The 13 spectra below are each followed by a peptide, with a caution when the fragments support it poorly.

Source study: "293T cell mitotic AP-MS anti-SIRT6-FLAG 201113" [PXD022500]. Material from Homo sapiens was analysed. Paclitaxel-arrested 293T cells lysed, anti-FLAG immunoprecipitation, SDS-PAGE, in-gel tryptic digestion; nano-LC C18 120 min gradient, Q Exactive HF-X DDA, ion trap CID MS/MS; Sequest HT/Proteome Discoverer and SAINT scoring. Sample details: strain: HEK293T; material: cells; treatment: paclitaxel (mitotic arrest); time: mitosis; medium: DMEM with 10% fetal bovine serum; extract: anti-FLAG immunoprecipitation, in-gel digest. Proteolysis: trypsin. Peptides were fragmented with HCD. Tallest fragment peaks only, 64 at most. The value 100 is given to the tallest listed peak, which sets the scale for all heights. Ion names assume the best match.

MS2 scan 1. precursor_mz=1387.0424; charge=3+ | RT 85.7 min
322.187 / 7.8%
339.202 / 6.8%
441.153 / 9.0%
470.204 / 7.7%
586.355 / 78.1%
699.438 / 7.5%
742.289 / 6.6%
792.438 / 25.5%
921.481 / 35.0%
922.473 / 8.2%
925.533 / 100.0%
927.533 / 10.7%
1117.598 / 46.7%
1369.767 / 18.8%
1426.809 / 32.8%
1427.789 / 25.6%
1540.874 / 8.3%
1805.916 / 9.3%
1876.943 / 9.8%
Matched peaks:
586.355 → y5
699.438 → y6 +L
925.533 → y8 +PE
1369.767 → y12
792.438 → b8
921.481 → b9 +E
1117.598 → b11 +PV
339.202 → internal-PLQ
470.204 → internal-PWAD
Proposed peptides:
#1 GLSHLGQVEPVPWADAFAGPEDDLDLGPFSLPELPLQTK selected as M+3 (prob. 0.60)
Precursor neutral mass: 4158.105 Da (M+3 peak)

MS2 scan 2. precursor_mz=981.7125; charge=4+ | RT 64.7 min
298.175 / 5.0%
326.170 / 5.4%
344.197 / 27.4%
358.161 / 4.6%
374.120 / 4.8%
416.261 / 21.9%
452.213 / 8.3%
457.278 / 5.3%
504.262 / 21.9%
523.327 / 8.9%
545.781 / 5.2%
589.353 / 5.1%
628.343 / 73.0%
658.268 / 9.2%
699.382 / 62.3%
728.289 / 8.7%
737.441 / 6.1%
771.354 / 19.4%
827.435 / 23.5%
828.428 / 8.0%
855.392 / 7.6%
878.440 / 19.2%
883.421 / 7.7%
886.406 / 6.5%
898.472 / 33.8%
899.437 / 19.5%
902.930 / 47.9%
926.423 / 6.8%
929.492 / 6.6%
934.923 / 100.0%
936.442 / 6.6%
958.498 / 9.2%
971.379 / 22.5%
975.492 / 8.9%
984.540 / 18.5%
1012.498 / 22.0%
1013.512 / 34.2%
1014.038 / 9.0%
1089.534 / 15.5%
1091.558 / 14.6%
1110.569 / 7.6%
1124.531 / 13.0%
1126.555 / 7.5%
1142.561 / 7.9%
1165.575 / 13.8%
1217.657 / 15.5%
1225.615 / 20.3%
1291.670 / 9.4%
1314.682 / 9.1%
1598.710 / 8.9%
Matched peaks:
416.261 → y3 +LQR
628.343 → y5 +PD
699.382 → y6 +A
827.435 → y7 +Q
898.472 → y8 +A
1013.512 → y9 +D
886.406 → y16²⁺
934.923 → y17²⁺ +P
358.161 → b3 +VEE
658.268 → b7
771.354 → b8 +L
1012.498 → b10 +QI
1126.555 → b11 +N
1225.615 → b12 +V
1598.710 → b15 +DEE
1124.531 → y10-NH3
902.930 → y17-CH4SO²⁺
926.423 → y17-NH3²⁺
326.170 → internal-PDL
344.197 → internal-PFV
374.120 → internal-DEE
452.213 → internal-PPAGE
Proposed peptides:
#1 VEEADGGLQINVDEEPFVLPPAGEM(ox)EQDAQAPDLQR selected as M+1 (prob. 0.85)
Elemental formula: C167H260N44O63S | Intensity explained: 65% | Precursor neutral mass: 3922.821 Da (M+1 peak) | Order taken from the database: V1-E3, A4-G7, Q9-I10, D13-E15, P16-L19, P21-Q27, P32-D33, L34-R36

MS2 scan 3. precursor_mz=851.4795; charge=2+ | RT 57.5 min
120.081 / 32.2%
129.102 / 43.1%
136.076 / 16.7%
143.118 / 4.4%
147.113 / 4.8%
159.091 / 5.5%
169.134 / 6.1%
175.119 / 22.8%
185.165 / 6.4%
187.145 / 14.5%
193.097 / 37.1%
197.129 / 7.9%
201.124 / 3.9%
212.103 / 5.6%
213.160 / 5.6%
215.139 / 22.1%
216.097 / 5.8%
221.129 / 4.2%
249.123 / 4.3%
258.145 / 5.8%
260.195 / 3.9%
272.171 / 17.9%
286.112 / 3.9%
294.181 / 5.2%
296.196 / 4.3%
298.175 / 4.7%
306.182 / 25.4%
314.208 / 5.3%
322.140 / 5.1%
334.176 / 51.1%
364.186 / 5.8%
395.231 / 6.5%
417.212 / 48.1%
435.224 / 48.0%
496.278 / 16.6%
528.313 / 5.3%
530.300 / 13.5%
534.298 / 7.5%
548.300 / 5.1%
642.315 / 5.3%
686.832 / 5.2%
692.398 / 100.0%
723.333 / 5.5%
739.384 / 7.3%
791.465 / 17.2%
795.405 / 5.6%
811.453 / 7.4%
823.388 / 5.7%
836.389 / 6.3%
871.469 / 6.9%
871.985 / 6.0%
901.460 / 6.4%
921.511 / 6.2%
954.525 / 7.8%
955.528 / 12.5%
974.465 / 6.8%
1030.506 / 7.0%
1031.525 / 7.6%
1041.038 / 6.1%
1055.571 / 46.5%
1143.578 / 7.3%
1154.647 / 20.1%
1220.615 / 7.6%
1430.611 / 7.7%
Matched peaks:
147.113 → y1 +K
294.181 → y2 +F
395.231 → y3 +T
496.278 → y4 +T
692.398 → y6 +PV
791.465 → y7 +V
954.525 → y8 +Y
1055.571 → y9 +T
1154.647 → y10 +V
334.176 → b2 +(cam)-LY
435.224 → b3 +T
129.102 → y1-H2O
417.212 → b3-H2O
530.300 → b4-H2O
143.118 → a1
306.182 → a2
169.134 → internal-VP-CO
185.165 → internal-LV-CO
187.145 → internal-TL-CO
197.129 → internal-VP
201.124 → internal-VT
213.160 → internal-LV
215.139 → internal-TL
221.129 → internal-TF-CO
249.123 → internal-TF
296.196 → internal-VPV
298.175 → internal-PVT
314.208 → internal-TLV
364.186 → internal-VTY
120.081 → immonium F
136.076 → immonium Y
Proposed peptides:
#1 (cam)-LYTLVTYVPVTTFK (prob. 0.75)
Precursor neutral mass: 1700.944 Da

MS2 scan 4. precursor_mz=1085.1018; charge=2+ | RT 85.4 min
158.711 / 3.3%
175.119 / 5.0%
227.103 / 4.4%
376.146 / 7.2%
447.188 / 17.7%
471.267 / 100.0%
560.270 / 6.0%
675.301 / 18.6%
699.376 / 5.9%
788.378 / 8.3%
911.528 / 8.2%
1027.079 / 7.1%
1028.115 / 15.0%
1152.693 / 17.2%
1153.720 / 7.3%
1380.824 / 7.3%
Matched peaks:
175.119 → y1 +R
471.267 → y4 +PAQ
699.376 → y6 +LD
911.528 → y8 +LV
1152.693 → y10 +KL
1380.824 → y12 +ID
1027.079 → y18²⁺
376.146 → b3 +DPY
447.188 → b4 +A
560.270 → b5 +L
675.301 → b6 +D
788.378 → b7 +L
Proposed peptides:
#1 DPYALDLIDKLLVLDPAQR selected as M+1 (prob. 0.99)
Elemental formula: C99H162N24O30 | Intensity explained: 87% | Precursor neutral mass: 2168.189 Da (M+1 peak) | Order taken from the database: P2-Y3, I8-D9, K10-L11, L12-V13, L14-D15, P16-Q18

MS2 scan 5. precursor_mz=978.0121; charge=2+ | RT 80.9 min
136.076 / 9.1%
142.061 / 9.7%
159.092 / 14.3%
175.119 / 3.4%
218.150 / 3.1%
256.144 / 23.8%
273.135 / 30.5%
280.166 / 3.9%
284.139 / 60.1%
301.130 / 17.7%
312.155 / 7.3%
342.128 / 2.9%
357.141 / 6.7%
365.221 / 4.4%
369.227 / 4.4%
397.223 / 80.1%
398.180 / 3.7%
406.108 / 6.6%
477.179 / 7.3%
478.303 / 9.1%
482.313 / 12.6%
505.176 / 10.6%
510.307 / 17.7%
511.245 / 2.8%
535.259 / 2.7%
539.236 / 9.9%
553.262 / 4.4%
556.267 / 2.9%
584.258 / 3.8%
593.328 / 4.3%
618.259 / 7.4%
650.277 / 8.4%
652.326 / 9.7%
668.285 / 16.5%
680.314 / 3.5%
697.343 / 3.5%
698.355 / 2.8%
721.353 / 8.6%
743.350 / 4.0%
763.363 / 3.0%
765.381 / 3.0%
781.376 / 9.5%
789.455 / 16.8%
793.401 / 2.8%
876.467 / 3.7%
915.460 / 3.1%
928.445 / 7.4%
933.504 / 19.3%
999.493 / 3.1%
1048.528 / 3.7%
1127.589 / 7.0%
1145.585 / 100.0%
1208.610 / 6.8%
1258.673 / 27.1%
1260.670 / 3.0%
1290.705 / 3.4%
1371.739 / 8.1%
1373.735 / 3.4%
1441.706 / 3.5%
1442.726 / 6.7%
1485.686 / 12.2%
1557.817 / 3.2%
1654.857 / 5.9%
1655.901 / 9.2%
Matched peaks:
218.150 → y2 +AK
365.221 → y3 +F
478.303 → y4 +I
593.328 → y5 +D
789.455 → y7 +PV
876.467 → y8 +S
933.504 → y9 +G
1048.528 → y10 +D
1145.585 → y11 +P
1258.673 → y12 +L
1371.739 → y13 +L
1557.817 → y14 +W
1654.857 → y15 +P
301.130 → b2 +(cam)-GW
398.180 → b3 +P
584.258 → b4 +W
697.343 → b5 +L
1127.589 → y11-H2O
273.135 → a2
556.267 → a4
256.144 → internal-WP-CO
284.139 → internal-WP
312.155 → internal-PVD
357.141 → internal-PDGS
397.223 → internal-PWL
510.307 → internal-PWLL
553.262 → internal-PDGSPV
159.092 → immonium W
Proposed peptides:
#1 (cam)-GWPWLLPDGSPVDIFAK (prob. 0.70)
Precursor neutral mass: 1954.010 Da

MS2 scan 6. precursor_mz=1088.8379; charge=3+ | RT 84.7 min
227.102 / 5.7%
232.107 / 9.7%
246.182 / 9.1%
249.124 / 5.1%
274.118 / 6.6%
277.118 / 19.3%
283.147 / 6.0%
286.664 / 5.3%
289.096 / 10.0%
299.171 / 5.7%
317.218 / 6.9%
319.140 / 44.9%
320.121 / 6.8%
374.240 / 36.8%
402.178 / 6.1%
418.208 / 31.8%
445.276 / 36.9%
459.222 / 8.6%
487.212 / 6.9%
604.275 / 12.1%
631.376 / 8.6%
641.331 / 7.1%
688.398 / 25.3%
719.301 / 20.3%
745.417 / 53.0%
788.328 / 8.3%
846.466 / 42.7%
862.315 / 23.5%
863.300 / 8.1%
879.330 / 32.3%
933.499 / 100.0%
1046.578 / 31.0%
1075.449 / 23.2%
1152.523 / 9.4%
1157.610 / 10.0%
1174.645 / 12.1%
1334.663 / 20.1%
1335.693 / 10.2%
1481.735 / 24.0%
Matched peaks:
246.182 → y2 +VK
317.218 → y3 +A
374.240 → y4 +G
445.276 → y5 +A
631.376 → y7 +SV
688.398 → y8 +G
745.417 → y9 +G
846.466 → y10 +T
933.499 → y11 +S
1046.578 → y12 +L
1174.645 → y13 +Q
1334.663 → y14 +C(cam)
1481.735 → y15 +F
319.140 → b2 +(cam)-FN
418.208 → b3 +V
604.275 → b5 +GE
719.301 → b6 +D
879.330 → b7 +C(cam)
1075.449 → b9 +PV
1157.610 → y13-NH3
249.124 → internal-FE-CO
277.118 → internal-FE
289.096 → internal-C(cam)Q
299.171 → internal-VAGA
320.121 → internal-FDG
402.178 → internal-C(cam)QL
459.222 → internal-PVFD
Proposed peptides:
#1 (cam)-FNVGEDC(cam)PVFDGLFEFC(cam)QLSTGGSVAGAVK (prob. 0.75)
Precursor neutral mass: 3263.492 Da

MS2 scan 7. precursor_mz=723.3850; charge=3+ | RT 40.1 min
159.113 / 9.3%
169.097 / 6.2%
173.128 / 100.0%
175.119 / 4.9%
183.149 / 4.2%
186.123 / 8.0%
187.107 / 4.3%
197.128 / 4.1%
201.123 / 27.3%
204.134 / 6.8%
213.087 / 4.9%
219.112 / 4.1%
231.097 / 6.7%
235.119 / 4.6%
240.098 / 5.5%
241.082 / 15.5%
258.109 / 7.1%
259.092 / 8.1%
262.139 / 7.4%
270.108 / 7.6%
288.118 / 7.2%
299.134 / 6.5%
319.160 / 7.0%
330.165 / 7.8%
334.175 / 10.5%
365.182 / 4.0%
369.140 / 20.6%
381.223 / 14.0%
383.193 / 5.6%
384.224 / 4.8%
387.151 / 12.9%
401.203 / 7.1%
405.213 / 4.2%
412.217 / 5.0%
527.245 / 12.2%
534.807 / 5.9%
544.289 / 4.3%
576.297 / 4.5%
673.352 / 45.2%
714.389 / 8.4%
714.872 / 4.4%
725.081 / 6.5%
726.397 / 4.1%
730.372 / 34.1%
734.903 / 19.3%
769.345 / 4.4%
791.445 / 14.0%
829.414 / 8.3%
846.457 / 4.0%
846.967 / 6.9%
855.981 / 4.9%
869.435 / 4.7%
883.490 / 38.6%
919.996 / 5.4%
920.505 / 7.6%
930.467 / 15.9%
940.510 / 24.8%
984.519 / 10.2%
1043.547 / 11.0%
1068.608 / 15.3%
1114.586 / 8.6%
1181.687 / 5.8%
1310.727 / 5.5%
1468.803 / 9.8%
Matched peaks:
262.139 → y2 +DK
576.297 → y5 +SNI
673.352 → y6 +P
883.490 → y8 +PI
1068.608 → y9 +K(cam)
534.807 → y9²⁺
1181.687 → y10 +I
1310.727 → y11 +E
1468.803 → y13 +GT
734.903 → y13²⁺
791.445 → y14²⁺ +L
919.996 → y16²⁺ +EQ
984.519 → y17²⁺ +E
201.123 → b2 +SI
330.165 → b3 +E
726.397 → y13-NH3²⁺
846.967 → y15-NH3²⁺
173.128 → a2
213.087 → internal-TE-H2O
231.097 → internal-TE
240.098 → internal-EQ-H2O
241.082 → internal-EE-H2O
258.109 → internal-EQ
259.092 → internal-EE
270.108 → internal-GTE-H2O
288.118 → internal-GTE
299.134 → internal-PSN
369.140 → internal-EEQ-H2O
387.151 → internal-EEQ
401.203 → internal-LGTE
412.217 → internal-IPSN
527.245 → internal-PSNID
920.505 → y16²⁺ iso1
Proposed peptides:
#1 SIEEQLGTEIK(cam)PIPSNIDK (prob. 0.50)
#2 SIEEQLGTEIKPIPSNIDK(cam) (prob. 0.25)
Same sequence; the site is what is uncertain.
Precursor neutral mass: 2167.133 Da

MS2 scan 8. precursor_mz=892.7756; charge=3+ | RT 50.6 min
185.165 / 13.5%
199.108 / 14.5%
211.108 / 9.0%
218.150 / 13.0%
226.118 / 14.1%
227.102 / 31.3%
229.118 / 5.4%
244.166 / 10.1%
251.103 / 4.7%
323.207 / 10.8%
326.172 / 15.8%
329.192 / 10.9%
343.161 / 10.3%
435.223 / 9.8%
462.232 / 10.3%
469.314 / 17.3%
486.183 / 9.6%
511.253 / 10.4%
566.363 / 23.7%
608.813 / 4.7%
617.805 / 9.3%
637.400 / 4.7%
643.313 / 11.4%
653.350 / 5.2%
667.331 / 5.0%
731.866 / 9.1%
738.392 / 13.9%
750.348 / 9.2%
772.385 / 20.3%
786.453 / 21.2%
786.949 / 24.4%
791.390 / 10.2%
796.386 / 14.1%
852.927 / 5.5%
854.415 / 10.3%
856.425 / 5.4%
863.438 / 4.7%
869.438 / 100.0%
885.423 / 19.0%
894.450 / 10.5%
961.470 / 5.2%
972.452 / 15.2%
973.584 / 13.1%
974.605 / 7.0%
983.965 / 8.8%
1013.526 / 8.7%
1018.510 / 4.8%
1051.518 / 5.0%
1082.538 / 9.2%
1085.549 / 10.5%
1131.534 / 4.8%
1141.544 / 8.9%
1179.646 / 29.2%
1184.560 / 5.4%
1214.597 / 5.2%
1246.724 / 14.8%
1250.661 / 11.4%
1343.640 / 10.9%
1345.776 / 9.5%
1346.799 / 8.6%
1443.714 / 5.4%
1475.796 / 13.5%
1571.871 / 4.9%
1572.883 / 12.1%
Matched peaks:
218.150 → y2 +AK
643.313 → y5 +FYD
885.423 → y7 +EL
972.452 → y8 +S
1085.549 → y9 +I
1214.597 → y10 +E
1343.640 → y11 +E
211.108 → b2 +IN(-nh3)
511.253 → b5 +GKD
617.805 → b11²⁺
667.331 → b12²⁺ +V
731.866 → b13²⁺ +E
796.386 → b14²⁺ +E
852.927 → b15²⁺ +I
738.392 → y6-H2O
251.103 → b3-NH3
608.813 → b11-H2O²⁺
1082.538 → b19-NH3²⁺
Proposed peptides:
#1 IN(-nh3)GKDSIEKEHVEEISELFYDAK (prob. 0.40)
Precursor neutral mass: 2675.305 Da

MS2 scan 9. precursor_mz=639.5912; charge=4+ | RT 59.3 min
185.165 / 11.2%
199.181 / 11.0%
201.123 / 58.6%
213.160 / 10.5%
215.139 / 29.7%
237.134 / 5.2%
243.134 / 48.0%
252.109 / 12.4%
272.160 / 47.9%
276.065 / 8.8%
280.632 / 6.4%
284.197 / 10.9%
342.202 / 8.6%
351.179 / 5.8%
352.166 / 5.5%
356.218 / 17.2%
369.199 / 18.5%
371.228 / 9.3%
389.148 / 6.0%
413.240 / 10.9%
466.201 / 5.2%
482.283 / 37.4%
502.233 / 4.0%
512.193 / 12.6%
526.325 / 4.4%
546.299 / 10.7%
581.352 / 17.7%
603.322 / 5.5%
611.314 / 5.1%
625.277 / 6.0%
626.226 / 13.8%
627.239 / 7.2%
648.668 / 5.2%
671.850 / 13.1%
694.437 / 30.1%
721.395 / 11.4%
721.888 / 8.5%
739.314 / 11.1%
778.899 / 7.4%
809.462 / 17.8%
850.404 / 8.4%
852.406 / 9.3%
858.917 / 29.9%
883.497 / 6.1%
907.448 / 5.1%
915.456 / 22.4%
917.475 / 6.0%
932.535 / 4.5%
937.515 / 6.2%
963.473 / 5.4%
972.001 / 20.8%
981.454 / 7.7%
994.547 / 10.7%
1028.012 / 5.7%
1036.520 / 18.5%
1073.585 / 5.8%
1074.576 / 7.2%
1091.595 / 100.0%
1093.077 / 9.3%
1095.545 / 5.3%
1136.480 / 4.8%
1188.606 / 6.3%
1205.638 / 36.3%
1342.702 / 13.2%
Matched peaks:
369.199 → y2 +H(cam)R
482.283 → y3 +I
581.352 → y4 +V
694.437 → y5 +L
809.462 → y6 +D
937.515 → y7 +Q
994.547 → y8 +G
1091.595 → y9 +P
546.299 → y9²⁺
1205.638 → y10 +N
603.322 → y10²⁺
1342.702 → y11 +H
671.850 → y11²⁺
778.899 → y13²⁺ +DV
858.917 → y14²⁺ +C(cam)
915.456 → y15²⁺ +I
972.001 → y16²⁺ +L
1036.520 → y17²⁺ +E
201.123 → b2 +SI
272.160 → b3 +A
371.228 → b4 +V
1073.585 → y9-H2O
1074.576 → y9-NH3
1188.606 → y10-NH3
850.404 → y14-NH3²⁺
1028.012 → y17-NH3²⁺
185.165 → internal-VL-CO
213.160 → internal-VL
215.139 → internal-LE-CO
237.134 → internal-VH
243.134 → internal-LE
252.109 → internal-HN
276.065 → internal-C(cam)D
284.197 → internal-IAV
342.202 → internal-VLE
351.179 → internal-VHN
356.218 → internal-LEL
389.148 → internal-IC(cam)D
413.240 → internal-AVLE
466.201 → internal-DVHN
502.233 → internal-LIC(cam)D
512.193 → internal-C(cam)DVH
Proposed peptides:
#1 SIAVLELIC(cam)DVHNPGQDLVIH(cam)R (prob. 0.75)
Precursor neutral mass: 2554.336 Da

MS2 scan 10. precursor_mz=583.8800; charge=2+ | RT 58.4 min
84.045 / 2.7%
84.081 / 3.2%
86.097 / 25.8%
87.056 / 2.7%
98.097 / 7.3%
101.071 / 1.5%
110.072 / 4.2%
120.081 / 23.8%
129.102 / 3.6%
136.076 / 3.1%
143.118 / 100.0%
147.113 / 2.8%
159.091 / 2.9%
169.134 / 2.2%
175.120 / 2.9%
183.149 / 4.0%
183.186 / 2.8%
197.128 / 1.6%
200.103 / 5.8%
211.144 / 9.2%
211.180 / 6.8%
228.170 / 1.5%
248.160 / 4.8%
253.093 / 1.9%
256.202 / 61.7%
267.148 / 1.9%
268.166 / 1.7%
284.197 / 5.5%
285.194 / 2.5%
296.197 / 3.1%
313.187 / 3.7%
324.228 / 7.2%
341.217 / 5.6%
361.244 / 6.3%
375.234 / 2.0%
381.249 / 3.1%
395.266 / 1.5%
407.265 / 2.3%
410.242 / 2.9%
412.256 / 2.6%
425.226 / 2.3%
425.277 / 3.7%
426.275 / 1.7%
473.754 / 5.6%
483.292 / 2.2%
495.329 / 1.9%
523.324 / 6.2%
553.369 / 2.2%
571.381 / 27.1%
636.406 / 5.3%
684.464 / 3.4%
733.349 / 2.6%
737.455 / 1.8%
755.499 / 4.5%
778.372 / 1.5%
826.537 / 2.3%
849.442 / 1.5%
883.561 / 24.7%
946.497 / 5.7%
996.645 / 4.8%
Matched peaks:
147.113 → y1 +K
248.160 → y2 +T
361.244 → y3 +L
571.381 → y5 +PL
684.464 → y6 +L
755.499 → y7 +A
826.537 → y8 +A
883.561 → y9 +G
996.645 → y10 +L
284.197 → b2 +(cam)-LL
341.217 → b3 +G
412.256 → b4 +A
483.292 → b5 +A
129.102 → y1-H2O
553.369 → y5-H2O
143.118 → a1
256.202 → a2
183.149 → internal-LP-CO
200.103 → internal-GAA
211.144 → internal-LP
313.187 → internal-LGAA
324.228 → internal-LPL
395.266 → internal-ALPL
425.277 → internal-PLLT
84.081 → immonium K-NH3
86.097 → immonium L/I
Proposed peptides:
#1 (cam)-LLGAALPLLTK (prob. 0.90)
Elemental formula: C55H99N13O14 | Intensity explained: 73% | Precursor neutral mass: 1165.745 Da | Order taken from the database: P7-L8

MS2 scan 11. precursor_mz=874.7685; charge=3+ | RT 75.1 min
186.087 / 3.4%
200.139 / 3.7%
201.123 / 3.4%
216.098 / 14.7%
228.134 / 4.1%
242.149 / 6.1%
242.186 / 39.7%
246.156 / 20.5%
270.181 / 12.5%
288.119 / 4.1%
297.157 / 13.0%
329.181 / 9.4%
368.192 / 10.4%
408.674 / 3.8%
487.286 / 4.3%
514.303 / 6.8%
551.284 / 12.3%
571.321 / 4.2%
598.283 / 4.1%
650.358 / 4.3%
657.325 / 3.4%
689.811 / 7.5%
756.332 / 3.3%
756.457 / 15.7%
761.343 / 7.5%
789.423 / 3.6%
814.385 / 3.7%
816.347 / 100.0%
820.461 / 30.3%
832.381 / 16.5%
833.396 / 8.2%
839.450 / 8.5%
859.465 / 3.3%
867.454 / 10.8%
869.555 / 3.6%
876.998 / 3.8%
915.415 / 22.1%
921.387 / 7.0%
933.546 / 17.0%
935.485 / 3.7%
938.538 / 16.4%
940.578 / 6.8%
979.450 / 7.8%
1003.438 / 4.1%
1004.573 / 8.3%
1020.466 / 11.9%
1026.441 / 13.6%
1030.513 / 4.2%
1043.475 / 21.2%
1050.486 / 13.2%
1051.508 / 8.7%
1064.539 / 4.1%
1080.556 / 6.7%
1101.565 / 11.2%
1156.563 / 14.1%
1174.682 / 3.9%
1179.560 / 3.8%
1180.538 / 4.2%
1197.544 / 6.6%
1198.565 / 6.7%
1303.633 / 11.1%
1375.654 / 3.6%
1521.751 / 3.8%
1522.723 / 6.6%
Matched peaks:
246.156 → y2 +AR
816.347 → y7
408.674 → y7²⁺
915.415 → y8 +V
1043.475 → y9 +Q
1156.563 → y10 +I
1303.633 → y11 +F
1521.751 → y13 +FA
270.181 → b2 +(cam)-VL
867.454 → b8
1030.513 → b9 +Y
1101.565 → b10 +A
1026.441 → y9-NH3
1020.466 → y18-NH3²⁺
242.186 → a2
200.139 → internal-QV-CO
228.134 → internal-QV
242.149 → internal-IQ
297.157 → internal-PAQ
368.192 → internal-PAQA
598.283 → internal-PAQATE
Proposed peptides:
#1 (cam)-VLPAQATEYAFAFIQVPQDDDAR (prob. 0.35)
Precursor neutral mass: 2621.284 Da

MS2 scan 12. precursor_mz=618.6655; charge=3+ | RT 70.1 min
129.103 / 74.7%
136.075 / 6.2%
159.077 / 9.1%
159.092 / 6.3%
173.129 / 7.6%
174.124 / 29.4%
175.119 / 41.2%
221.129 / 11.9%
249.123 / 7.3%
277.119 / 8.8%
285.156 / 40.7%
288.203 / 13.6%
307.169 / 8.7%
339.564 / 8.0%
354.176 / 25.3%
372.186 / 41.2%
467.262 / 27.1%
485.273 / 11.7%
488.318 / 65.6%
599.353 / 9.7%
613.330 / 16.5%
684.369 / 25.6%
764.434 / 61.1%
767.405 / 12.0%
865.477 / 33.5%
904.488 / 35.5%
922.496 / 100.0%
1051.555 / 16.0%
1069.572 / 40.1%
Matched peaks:
175.119 → y1 +R
288.203 → y2 +L
488.318 → y4 +SI
764.434 → y6 +FE
865.477 → y7 +T
922.496 → y8 +G
1069.572 → y9 +F
285.156 → b2 +(cam)-VQ
372.186 → b3 +S
485.273 → b4 +L
613.330 → b5 +Q
684.369 → b6 +A
599.353 → y5-H2O
904.488 → y8-H2O
1051.555 → y9-H2O
354.176 → b3-H2O
467.262 → b4-H2O
767.405 → b7-H2O
129.103 → a1
159.077 → internal-GT
221.129 → internal-TF-CO
249.123 → internal-TF
277.119 → internal-FE
Proposed peptides:
#1 (cam)-VQSLQATFGTFESILR (prob. 0.75)
Precursor neutral mass: 1852.975 Da

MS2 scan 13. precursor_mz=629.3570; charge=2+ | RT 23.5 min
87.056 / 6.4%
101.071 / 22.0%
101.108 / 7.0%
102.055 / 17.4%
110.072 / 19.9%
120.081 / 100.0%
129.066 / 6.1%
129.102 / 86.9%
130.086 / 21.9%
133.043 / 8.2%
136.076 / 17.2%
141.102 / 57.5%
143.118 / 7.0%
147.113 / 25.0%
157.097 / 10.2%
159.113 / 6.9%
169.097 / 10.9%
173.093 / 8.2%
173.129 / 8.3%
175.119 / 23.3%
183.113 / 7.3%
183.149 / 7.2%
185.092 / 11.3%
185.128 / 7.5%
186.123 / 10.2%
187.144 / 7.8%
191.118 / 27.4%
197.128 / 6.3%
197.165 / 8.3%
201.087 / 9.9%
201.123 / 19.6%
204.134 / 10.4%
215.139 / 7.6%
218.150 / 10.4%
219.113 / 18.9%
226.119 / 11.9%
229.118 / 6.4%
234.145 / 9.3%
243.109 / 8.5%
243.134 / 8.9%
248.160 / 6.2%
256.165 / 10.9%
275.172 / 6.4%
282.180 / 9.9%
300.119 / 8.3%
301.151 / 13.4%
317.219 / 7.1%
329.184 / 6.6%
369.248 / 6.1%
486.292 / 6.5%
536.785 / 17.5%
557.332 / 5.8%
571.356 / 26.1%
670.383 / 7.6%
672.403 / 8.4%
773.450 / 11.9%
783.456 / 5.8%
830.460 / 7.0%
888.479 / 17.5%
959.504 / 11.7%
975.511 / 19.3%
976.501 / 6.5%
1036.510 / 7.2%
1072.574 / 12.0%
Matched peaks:
147.113 → y1 +K
218.150 → y2 +A
830.460 → y7
959.504 → y8 +E
1072.574 → y9 +L
186.123 → b1 +(cam)-K
670.383 → b5
783.456 → b6 +L
129.102 → y1-H2O
130.086 → y1-NH3
201.123 → y2-NH3
329.184 → y3-NH3
282.180 → b2-NH3
101.071 → immonium Q
101.108 → immonium K
102.055 → immonium E
Proposed peptides:
#1 (cam)-KLELELEQAK (prob. 0.50)
#2 K(cam)LELELEQAK (prob. 0.40)
Same sequence; the site is what is uncertain.
Precursor neutral mass: 1256.699 Da